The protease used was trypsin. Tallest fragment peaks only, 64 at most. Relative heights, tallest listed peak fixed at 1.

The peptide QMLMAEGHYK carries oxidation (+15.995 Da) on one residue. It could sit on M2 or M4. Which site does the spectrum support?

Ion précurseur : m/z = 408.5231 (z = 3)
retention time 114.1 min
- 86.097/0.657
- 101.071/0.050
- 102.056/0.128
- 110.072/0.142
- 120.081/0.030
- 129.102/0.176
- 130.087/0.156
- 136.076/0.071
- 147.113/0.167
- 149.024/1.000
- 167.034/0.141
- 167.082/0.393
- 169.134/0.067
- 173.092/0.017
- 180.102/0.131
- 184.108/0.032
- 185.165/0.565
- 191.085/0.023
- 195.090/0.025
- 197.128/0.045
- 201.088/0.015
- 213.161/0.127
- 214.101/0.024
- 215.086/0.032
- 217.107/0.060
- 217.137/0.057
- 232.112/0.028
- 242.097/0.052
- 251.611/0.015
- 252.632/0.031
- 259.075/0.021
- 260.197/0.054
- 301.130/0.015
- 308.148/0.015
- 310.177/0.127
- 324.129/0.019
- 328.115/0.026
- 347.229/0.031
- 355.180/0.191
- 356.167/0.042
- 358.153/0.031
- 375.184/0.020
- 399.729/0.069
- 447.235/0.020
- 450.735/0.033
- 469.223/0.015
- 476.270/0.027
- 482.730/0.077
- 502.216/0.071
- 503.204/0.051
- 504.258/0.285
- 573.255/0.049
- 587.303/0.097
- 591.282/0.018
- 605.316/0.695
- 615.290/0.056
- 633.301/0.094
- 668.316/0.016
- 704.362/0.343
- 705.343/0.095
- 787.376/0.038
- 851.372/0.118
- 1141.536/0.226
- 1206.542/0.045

There is a fit between y8²⁺ at 482.730 and y7 at 851.372 and M4, and none between y8²⁺ at 482.730 and y7 at 851.372 and M2. M4 is the site: QMLM[Oxidation]AEGHYK.

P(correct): 99%
Peaks accounted for: 86.097 immonium L/I | 101.071 a1 | 102.056 immonium E | 110.072 immonium H | 129.102 y1-H2O | 130.087 y1-NH3 | 136.076 immonium Y | 147.113 y1 | 232.112 a2 | 242.097 b2-H2O | 252.632 y4²⁺ | 308.148 y5-H2O²⁺ | 310.177 y2 | 324.129 internal-EGH | 355.180 b3-H2O | 356.167 b3-NH3 | 358.153 internal-GHY | 447.235 y3 | 450.735 y8-CH4SO²⁺ | 482.730 y8²⁺ | 502.216 b4-H2O | 503.204 b4-NH3 | 504.258 y4 | 573.255 b5-H2O | 615.290 y5-H2O | 633.301 y5 | 787.376 y7-CH4SO | 851.372 y7